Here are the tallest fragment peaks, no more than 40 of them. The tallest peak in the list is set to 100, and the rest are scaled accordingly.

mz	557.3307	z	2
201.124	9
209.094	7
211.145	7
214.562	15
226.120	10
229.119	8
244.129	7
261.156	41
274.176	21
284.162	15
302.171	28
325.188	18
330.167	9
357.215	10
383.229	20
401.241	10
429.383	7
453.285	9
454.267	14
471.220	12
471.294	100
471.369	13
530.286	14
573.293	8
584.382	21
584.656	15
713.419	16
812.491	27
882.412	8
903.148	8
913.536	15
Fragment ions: y2 +NK = 261.156; y4 +PL = 471.294; y5 +L = 584.382; y6 +E = 713.419; y6^2 = 357.215; y7 +V = 812.491; y8 +T = 913.536; b2 +K[+72.0211]T = 302.171; b3 +V = 401.241; b4 +E = 530.286; y2-17 = 244.129; y4-18 = 453.285; y4-17 = 454.267; b2-18 = 284.162; b3-18 = 383.229; a2 = 274.176; internal-TV = 201.124; internal-LP = 211.145; internal-VE = 229.119; internal-PLN = 325.188; internal-TVE = 330.167
Best hit: K[+72.0211]TVELPLNK, favoured
Precursor neutral mass: 1112.647 Da

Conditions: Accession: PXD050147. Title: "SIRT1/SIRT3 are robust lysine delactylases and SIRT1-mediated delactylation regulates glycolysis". The sample analysed here came from Homo sapiens. The study asks whether the sirtuins SIRT1 and SIRT3 remove lysine lactylation (Kla) and which proteins they target. Proteins from wild-type, SIRT1 knockout and SIRT3 knockout HepG2 cells were digested, and lactylated or acetylated peptides were enriched with pan-specific antibodies and quantified. Conditions of this sample: strain: HepG2; material: cells; health: hepatoblastoma; genotype: SIRT1 knockout; extract: lysine lactylation peptide enrichment (pan anti-Kla). The proteins had been digested by trypsin. Fragment spectra were generated by HCD and measured on Q Exactive HF.